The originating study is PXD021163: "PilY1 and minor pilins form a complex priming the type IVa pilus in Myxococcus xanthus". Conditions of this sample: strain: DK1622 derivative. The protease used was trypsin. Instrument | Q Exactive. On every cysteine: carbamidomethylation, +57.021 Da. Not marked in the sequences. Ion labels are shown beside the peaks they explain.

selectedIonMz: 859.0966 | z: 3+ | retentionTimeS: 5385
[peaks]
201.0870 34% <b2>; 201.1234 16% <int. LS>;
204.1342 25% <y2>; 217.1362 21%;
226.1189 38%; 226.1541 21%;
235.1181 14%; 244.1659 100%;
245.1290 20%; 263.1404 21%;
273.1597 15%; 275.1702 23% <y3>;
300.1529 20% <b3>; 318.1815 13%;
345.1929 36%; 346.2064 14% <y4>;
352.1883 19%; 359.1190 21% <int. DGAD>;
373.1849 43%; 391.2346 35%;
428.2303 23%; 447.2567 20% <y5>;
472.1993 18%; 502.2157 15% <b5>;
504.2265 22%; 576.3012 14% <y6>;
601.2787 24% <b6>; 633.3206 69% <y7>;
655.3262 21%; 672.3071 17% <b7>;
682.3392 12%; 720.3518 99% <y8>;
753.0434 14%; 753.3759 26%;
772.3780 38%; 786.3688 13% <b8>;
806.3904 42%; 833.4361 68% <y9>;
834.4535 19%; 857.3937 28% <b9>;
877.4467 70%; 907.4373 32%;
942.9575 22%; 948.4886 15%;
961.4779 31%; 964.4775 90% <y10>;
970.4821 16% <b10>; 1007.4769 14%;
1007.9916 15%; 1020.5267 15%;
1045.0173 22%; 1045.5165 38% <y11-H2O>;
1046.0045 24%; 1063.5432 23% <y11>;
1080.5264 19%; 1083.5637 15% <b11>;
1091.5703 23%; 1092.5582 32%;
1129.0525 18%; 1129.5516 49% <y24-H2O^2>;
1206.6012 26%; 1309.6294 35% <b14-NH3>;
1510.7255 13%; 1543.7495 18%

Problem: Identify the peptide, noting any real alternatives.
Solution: AEVSDVANAILDGADAVMLSGETAAGK (confidence 90%)